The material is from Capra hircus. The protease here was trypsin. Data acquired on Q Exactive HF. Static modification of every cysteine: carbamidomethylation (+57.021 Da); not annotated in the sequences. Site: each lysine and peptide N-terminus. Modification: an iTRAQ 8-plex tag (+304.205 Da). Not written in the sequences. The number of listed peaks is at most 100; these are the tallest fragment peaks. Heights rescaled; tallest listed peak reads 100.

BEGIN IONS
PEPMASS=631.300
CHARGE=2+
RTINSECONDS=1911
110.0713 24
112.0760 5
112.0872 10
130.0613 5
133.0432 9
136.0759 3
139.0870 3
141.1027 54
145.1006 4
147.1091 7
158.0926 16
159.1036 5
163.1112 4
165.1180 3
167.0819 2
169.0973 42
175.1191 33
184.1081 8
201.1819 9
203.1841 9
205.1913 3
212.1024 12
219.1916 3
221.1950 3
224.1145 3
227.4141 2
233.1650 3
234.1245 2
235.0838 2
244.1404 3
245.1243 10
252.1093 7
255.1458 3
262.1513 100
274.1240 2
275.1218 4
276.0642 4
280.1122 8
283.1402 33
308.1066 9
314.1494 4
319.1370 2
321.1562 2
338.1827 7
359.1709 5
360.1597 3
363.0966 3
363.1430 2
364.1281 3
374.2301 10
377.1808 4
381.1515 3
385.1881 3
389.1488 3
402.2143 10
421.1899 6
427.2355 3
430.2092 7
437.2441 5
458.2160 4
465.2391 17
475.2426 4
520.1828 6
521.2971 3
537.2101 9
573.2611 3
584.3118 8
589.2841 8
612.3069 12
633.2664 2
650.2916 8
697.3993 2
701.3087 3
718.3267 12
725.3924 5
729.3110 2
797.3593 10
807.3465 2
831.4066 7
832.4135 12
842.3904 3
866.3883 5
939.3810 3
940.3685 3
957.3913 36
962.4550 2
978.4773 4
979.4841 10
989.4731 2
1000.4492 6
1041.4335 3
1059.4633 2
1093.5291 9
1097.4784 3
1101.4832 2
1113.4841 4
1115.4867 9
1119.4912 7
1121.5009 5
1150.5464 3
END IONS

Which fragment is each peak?
175.12 y1
262.15 y2
377.18 y3
537.21 y4
650.29 y5
797.36 y6
465.24 b1
612.31 b2
725.39 b3
1000.45 b5
158.09 y1-NH3
244.14 y2-H2O
245.12 y2-NH3
359.17 y3-H2O
520.18 y4-NH3
633.27 y5-NH3
437.24 a1
584.31 a2
697.40 a3
363.10 int CDS
389.15 int LCD
421.19 int FLC
112.09 Imm-R-NH3
133.04 Imm-C(cam)

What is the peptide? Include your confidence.
CFLCDSR
Probability: 90%
Alternatives: CFICDSR, 10%

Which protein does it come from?
Laminin subunit beta 2 (A0A8C2SJ17), residues 92 to 98 (shared; other genes: 2).

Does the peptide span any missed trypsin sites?
No missed sites.